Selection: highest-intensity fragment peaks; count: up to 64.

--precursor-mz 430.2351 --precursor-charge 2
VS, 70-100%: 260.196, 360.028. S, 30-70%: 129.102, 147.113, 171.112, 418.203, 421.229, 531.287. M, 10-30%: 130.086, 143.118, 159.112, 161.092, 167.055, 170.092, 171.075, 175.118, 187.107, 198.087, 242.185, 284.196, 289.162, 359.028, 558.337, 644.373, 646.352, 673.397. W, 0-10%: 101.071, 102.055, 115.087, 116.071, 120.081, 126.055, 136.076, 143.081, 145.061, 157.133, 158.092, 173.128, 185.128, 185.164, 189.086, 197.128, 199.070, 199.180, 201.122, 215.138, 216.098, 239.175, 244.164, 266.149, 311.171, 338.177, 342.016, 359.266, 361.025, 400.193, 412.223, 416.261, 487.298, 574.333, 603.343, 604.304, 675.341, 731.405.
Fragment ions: 175.12 y1, 289.16 y2, 418.20 y3, 531.29 y4, 266.15 y4++, 644.37 y5, 731.41 y6, 216.10 b2, 158.09 y1-NH3, 400.19 y3-H2O, 198.09 b2-H2O, 199.07 b2-NH3, 311.17 b3-H2O, 101.07 a1, 421.23 precursor-H2O++, 102.06 immonium E
Leading candidate: QSLLENR
Est. probability: 0.99
Modified residues: none | Formula: C35H62N12O13 | Share of listed intensity explained: 29% | Bond coverage: 6 of 6 | Taxon: Marchantia polymorpha | Measured neutral mass: 858.456 Da | Order taken from the database: none

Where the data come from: The sample comes from Marchantia polymorpha. Sample conditions: run type: fraction series; material: thallus with rhizoids; pooled conditions: Tak-1, Tak-2, Mpfer-1, Mpmri-1; extract: strong cation exchange fractionation; fraction: SCX fraction 6. The digesting enzyme was trypsin. Recorded with HCD fragmentation (instrument: Q Exactive Plus).